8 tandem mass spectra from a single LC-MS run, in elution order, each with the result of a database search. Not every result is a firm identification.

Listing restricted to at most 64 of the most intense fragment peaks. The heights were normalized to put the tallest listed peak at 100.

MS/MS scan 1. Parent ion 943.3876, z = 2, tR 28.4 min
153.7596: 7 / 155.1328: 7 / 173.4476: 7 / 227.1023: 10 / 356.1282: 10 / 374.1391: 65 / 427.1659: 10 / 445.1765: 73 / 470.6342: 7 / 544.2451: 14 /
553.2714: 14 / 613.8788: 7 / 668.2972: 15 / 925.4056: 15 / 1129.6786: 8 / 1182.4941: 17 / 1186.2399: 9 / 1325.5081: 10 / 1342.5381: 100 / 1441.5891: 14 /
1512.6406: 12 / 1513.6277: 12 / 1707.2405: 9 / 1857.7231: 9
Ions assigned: 227.10 [b2], 356.13 [b3-H2O], 374.14 [b3], 427.17 [b4-H2O], 445.18 [b4], 544.25 [b5], 553.27 [y4], 668.30 [y5], 925.41 [y7], 1182.49 [y9], 1325.51 [y10-NH3], 1342.54 [y10], 1441.59 [y11], 1512.64 [y12]
Interpretation: [Delta:H(2)C(2)]-EAM[Oxidation]AVC[Carbamidomethyl]EQEQDYQSR
Match probability: 0.90
Runners-up: n/a
Modifications: an acetaldehyde adduct on the N-terminus, oxidation on M3 and carbamidomethylation on C6 | Theoretical neutral mass: 1884.7618 Da | Bond coverage: 8 of 14 | Taxon: Synechocystis sp. | Precursor neutral mass: 1884.761 Da

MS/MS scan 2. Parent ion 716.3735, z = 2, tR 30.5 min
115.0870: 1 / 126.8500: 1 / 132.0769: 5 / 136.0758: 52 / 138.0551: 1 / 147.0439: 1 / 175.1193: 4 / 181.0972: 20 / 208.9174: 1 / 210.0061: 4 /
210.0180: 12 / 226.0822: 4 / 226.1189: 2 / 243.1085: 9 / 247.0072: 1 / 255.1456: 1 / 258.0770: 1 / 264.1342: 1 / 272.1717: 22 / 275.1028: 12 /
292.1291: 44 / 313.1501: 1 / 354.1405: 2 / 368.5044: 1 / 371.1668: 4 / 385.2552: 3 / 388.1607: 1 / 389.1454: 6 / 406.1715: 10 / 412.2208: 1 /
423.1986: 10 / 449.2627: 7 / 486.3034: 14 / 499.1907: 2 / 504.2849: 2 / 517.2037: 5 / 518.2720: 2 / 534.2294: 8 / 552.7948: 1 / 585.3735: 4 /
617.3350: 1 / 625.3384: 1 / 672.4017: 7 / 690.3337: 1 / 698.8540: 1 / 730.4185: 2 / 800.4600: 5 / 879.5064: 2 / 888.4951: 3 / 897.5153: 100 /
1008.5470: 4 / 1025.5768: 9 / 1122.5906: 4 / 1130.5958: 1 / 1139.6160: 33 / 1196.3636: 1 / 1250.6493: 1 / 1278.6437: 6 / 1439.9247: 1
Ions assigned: 136.08 [immonium Y], 175.12 [y1], 226.12 [internal-QP], 243.11 [internal-QN], 255.15 [y2-NH3], 264.13 [a2], 272.17 [y2], 275.10 [b2-NH3], 292.13 [b2], 313.15 [internal-PQS], 371.17 [internal-QNQ], 385.26 [y3], 388.16 [b3-H2O], 389.15 [b3-NH3], 406.17 [b3], 412.22 [internal-PQSV], 449.26 [y8²⁺], 486.30 [y4], 504.28 [y9-H2O²⁺], 517.20 [b4-NH3], 534.23 [b4], 585.37 [y5], 625.34 [y11-H2O²⁺], 672.40 [y6], 800.46 [y7], 879.51 [y8-H2O], 897.52 [y8], 1008.55 [y9-NH3], 1025.58 [y9], 1122.59 [y10-NH3], 1139.62 [y10], 1250.65 [y11-NH3]
Interpretation: YQNQPQSVTLPR at M+1
Match probability: 0.99
Runners-up: n/a
Modifications: none | Theoretical neutral mass: 1429.7314 Da | Bond coverage: 10 of 11 | Taxon: Synechocystis sp. | Precursor neutral mass: 1430.732 Da (M+1 peak)

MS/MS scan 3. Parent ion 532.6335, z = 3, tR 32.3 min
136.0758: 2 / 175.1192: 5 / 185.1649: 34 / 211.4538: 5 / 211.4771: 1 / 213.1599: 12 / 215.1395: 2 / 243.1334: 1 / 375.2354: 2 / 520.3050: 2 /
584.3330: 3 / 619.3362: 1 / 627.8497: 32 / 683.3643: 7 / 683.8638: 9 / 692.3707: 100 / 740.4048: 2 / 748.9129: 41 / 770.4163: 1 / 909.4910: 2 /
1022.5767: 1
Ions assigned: 175.12 [y1], 185.16 [a2], 213.16 [b2], 215.14 [internal-IT], 243.13 [internal-LE], 375.24 [y3], 520.31 [y9²⁺], 584.33 [y10²⁺], 619.34 [y11-NH3²⁺], 627.85 [y11²⁺], 683.36 [y12-H2O²⁺], 683.86 [y12-NH3²⁺], 692.37 [y12²⁺], 740.40 [y13-NH3²⁺], 748.91 [y13²⁺], 770.42 [y7], 909.49 [y8-NH3], 1022.58 [y9-NH3]
Interpretation: VLESQLRN[Ammonia-loss]GQITVR
Match probability: 0.60
Runners-up: VLESQLRNGQ[Ammonia-loss]ITVR 0.10; something unlisted 0.30
The site of the modification is ambiguous.
Precursor neutral mass: 1594.879 Da

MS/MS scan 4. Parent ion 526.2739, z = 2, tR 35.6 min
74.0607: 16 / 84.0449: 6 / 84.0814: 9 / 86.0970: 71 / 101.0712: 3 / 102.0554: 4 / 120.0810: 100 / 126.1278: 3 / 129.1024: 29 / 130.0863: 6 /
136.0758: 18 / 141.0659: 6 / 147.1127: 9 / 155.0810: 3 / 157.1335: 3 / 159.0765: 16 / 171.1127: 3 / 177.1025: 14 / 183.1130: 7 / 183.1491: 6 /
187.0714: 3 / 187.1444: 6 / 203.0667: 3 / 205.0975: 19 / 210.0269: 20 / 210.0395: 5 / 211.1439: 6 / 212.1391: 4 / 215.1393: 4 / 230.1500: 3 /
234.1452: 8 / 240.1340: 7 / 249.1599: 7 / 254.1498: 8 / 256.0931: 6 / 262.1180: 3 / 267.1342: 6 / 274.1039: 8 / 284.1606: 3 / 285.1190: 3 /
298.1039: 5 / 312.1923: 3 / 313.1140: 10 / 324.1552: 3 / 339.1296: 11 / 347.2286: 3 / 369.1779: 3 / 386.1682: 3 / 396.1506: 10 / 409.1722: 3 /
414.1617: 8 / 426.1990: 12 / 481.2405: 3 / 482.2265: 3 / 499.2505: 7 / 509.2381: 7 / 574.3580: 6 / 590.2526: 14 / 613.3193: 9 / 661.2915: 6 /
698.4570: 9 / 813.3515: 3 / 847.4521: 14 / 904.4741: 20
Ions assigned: 74.06 [immonium T], 84.08 [immonium K-NH3], 86.10 [immonium L/I], 120.08 [immonium F], 129.10 [y1-H2O], 130.09 [y1-NH3], 141.07 [internal-TG-H2O], 147.11 [y1], 159.08 [internal-TG], 171.11 [internal-GL], 177.10 [a2], 205.10 [b2], 234.15 [y2], 256.09 [internal-GS[Formyl]T-H2O], 262.12 [b3], 274.10 [internal-GS[Formyl]T], 347.23 [y3], 574.36 [y6], 847.45 [y9], 904.47 [y10]
Interpretation: FGGS[Formyl]TGGLLSK
Match probability: 0.55
Runners-up: FGGST[Formyl]GGLLSK 0.35
The site of the modification is ambiguous.
Taxon: Synechocystis sp. | Precursor neutral mass: 1050.533 Da

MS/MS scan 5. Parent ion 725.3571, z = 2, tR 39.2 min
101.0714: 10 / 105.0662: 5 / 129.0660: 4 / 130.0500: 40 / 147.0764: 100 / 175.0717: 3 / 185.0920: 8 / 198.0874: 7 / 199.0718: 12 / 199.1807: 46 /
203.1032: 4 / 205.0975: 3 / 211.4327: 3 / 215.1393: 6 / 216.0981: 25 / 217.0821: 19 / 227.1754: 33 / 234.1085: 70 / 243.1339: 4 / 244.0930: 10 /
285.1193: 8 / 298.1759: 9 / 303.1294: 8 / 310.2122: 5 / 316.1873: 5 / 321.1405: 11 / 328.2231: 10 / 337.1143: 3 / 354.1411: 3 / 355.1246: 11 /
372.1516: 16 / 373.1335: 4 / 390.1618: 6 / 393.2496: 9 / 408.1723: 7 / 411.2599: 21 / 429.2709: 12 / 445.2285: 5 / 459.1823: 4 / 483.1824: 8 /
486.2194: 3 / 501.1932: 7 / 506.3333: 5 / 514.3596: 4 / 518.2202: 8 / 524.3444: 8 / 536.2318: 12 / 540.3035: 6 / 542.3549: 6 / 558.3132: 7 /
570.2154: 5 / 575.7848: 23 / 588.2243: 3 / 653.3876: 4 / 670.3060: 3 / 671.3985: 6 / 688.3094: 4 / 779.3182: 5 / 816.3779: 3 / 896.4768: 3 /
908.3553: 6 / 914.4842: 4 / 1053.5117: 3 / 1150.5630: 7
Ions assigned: 101.07 [immonium Q], 129.07 [y1-H2O], 130.05 [y1-NH3], 147.08 [y1], 175.07 [internal-SS], 185.09 [internal-TT-H2O], 199.18 [a2], 203.10 [internal-TT], 215.14 [internal-IT], 216.10 [y2-H2O], 217.08 [y2-NH3], 227.18 [b2], 234.11 [y2], 243.13 [internal-LE], 244.09 [internal-N[Deamidated]Q], 298.18 [internal-ITT-H2O], 303.13 [y3-H2O], 310.21 [b3-H2O], 316.19 [internal-ITT], 321.14 [y3], 328.22 [b3], 355.12 [internal-EN[Deamidated]Q-H2O], 372.15 [internal-N[Deamidated]QQ], 373.13 [internal-EN[Deamidated]Q], 390.16 [y4-H2O], 408.17 [y4], 411.26 [b4-H2O], 429.27 [b4], 445.23 [internal-TTLE], 459.18 [internal-N[Deamidated]QQS], 486.22 [internal-LEN[Deamidated]Q], 501.19 [internal-EN[Deamidated]QQ], 514.36 [a5], 518.22 [y5-H2O], 524.34 [b5-H2O], 536.23 [y5], 542.35 [b5], 653.39 [b6-H2O], 671.40 [b6], 779.32 [y7], 896.48 [b8-H2O], 908.36 [y8], 914.48 [b8]
Interpretation: LITTLEN[Deamidated]QQSSSQ
Match probability: 0.75
Runners-up: LITTLENQ[Deamidated]QSSSQ 0.25
The site of the modification is ambiguous.
Taxon: Synechocystis sp. | Precursor neutral mass: 1448.700 Da

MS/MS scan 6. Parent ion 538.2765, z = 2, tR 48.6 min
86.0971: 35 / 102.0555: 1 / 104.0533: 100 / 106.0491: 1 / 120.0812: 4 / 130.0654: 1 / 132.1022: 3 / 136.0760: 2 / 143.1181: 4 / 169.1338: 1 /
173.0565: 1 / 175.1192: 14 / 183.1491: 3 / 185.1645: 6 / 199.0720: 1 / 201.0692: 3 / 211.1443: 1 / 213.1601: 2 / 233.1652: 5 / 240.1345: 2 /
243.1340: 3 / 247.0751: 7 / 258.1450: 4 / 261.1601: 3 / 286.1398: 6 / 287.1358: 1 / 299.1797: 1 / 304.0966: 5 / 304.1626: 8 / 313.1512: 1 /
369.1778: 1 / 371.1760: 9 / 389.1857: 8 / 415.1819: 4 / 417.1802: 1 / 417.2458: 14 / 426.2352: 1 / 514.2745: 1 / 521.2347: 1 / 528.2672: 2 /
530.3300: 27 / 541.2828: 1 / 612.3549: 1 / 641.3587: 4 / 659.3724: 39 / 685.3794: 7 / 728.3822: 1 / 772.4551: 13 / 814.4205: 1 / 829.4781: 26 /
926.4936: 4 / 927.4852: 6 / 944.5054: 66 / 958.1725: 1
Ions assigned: 86.10 [immonium L/I], 102.06 [immonium E], 104.05 [immonium M], 173.06 [internal-N[Deamidated]G], 175.12 [y1], 243.13 [internal-LE], 247.08 [b2], 286.14 [internal-N[Deamidated]GL], 287.14 [y2-NH3], 304.10 [b3], 304.16 [y2], 389.19 [a4], 415.18 [internal-N[Deamidated]GLE], 417.18 [b4], 417.25 [y3], 530.33 [y4], 641.36 [y5-H2O], 659.37 [y5], 772.46 [y6], 829.48 [y7], 926.49 [y8-H2O], 927.49 [y8-NH3], 944.51 [y8]
Interpretation: MN[Deamidated]GLELLER
Match probability: 0.99
Runners-up: n/a
Modifications: deamidation on N2 | Theoretical neutral mass: 1074.5379 Da | Bond coverage: 8 of 8 | Taxon: Synechocystis sp. | Precursor neutral mass: 1074.538 Da

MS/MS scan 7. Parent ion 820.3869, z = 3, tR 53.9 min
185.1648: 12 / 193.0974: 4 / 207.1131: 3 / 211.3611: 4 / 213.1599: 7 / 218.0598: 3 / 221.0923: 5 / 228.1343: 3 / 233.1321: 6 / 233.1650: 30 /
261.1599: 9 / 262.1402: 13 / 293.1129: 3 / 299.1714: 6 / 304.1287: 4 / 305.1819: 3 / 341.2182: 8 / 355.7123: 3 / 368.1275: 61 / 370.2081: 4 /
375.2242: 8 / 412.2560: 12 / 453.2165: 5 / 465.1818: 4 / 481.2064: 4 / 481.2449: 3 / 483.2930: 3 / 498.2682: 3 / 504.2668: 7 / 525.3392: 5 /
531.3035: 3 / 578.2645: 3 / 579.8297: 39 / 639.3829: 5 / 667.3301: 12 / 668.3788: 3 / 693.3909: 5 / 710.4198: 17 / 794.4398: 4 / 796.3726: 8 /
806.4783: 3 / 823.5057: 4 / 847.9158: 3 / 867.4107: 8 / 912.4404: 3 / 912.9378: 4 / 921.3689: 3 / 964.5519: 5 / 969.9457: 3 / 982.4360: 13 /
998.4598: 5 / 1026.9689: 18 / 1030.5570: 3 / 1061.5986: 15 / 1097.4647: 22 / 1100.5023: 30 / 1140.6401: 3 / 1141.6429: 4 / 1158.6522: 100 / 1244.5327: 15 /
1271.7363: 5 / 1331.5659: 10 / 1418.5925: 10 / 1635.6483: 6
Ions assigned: 185.16 [a2], 213.16 [b2], 262.14 [y2], 299.17 [internal-VQA], 341.22 [b3], 370.21 [internal-ALNA], 375.22 [y3], 412.26 [b4], 504.27 [y4], 525.34 [b5], 639.38 [b6], 667.33 [y5], 693.39 [b7-NH3], 710.42 [b7], 796.37 [y6], 806.48 [b8-NH3], 823.51 [b8], 867.41 [y7], 982.44 [y8], 1097.46 [y9], 1244.53 [y10], 1331.57 [y11], 1418.59 [y12], 1635.65 [y14]
Interpretation: IVQALNALGC[Carbamidomethyl]SSFDDAEYEIDK at M+1
Match probability: 0.99
Runners-up: n/a
Modifications: carbamidomethylation on C10 | Theoretical neutral mass: 2457.1370 Da | Bond coverage: 18 of 21 | Taxon: Synechocystis sp. | Precursor neutral mass: 2458.139 Da (M+1 peak)

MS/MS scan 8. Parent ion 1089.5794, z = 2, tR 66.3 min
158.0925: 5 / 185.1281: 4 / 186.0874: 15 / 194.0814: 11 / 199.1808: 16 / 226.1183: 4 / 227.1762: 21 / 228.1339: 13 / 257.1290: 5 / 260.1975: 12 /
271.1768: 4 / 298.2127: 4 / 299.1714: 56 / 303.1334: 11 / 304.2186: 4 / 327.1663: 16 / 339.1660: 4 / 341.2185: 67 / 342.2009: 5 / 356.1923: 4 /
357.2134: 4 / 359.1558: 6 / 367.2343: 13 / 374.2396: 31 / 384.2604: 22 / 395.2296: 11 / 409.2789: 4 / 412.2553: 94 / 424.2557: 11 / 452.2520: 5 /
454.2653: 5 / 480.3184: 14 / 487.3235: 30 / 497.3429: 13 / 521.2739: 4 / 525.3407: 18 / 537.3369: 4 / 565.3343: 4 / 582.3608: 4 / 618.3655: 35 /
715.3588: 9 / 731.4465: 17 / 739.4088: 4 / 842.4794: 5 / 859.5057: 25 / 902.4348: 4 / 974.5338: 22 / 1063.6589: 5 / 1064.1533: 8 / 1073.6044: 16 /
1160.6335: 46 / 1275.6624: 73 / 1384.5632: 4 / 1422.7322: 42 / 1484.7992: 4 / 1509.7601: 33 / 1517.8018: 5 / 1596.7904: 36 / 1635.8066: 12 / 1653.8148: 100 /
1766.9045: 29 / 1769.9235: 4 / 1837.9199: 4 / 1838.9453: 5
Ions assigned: 158.09 [internal-NA-CO], 185.13 [internal-AL], 186.09 [internal-NA], 199.18 [a2], 227.18 [b2], 228.13 [internal-LN], 260.20 [y2], 299.17 [internal-LNA], 341.22 [b3], 356.19 [internal-NALG], 357.21 [y3-NH3], 374.24 [y3], 384.26 [a4], 395.23 [b4-NH3], 412.26 [b4], 487.32 [y4], 497.34 [a5], 525.34 [b5], 565.33 [b6-NH3], 582.36 [b6], 618.37 [y5], 731.45 [y6], 842.48 [y7-NH3], 859.51 [y7], 974.53 [y8], 1073.60 [y9], 1160.63 [y10], 1275.66 [y11], 1422.73 [y12], 1509.76 [y13], 1596.79 [y14], 1635.81 [y15-H2O], 1653.81 [y15], 1766.90 [y16], 1837.92 [y17]
Interpretation: LLNALGSSFN[Deamidated]SVDQLMLNIK
Match probability: 0.99
Runners-up: n/a
Modifications: deamidation on N10 | Theoretical neutral mass: 2177.1402 Da | Bond coverage: 17 of 19 | Taxon: Synechocystis sp. | Precursor neutral mass: 2177.144 Da

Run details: Organism of origin: Synechocystis sp. PCC 6803 substr. GT-I. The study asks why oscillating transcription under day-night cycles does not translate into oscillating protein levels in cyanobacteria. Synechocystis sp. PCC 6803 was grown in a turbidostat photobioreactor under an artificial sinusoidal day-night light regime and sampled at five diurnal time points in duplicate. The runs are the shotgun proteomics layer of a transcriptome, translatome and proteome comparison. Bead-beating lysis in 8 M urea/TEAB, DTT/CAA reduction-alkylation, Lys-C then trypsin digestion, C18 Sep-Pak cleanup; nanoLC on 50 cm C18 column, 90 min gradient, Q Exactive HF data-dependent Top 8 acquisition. Sample details: strain: PCC 6803 substrain GT-I; material: cells; medium: BG-11; setting: turbidostat photobioreactor, artificial day-night light regime, 7% CO2. The digestion used trypsin. Fragmentation: HCD; instrument: Q Exactive HF.